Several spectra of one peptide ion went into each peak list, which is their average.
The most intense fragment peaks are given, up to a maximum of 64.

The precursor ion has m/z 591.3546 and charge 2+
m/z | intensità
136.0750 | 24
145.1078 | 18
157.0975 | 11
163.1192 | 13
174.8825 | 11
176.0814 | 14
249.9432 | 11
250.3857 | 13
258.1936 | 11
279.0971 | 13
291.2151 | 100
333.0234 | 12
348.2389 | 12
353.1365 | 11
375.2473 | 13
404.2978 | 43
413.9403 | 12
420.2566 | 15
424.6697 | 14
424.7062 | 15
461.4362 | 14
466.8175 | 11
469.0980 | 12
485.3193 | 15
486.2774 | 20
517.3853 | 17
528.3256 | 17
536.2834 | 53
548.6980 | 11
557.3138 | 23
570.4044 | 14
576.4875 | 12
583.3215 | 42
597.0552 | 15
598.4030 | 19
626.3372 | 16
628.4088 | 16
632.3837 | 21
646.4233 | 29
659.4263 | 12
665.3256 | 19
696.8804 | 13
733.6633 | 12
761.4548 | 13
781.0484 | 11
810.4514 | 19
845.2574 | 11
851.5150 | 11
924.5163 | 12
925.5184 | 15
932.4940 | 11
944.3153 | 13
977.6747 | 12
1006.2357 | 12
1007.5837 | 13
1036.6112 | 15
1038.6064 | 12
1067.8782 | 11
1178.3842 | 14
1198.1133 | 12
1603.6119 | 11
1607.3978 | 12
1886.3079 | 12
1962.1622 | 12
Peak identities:
136.0750 → Imm-Y
145.1078 → intact tag
258.1936 → b1
291.2151 → y1
404.2978 → y2
517.3853 → y3
536.2834 → b3
628.4088 → y4-H2O
646.4233 → y4
665.3256 → b4
761.4548 → y5
924.5163 → y6
Best hit: (+144.10)-LYDEIIK(+144.10)
How sure: 99%
Molecular formula: C50[13C]6H92N10[15N]2O15
Calculated mass: 1180.6947 Da
Backbone bonds with an ion: 6 of 6
Order taken from the database: none

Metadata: Sample organism: Plasmodium falciparum. The data were collected using HCD fragmentation.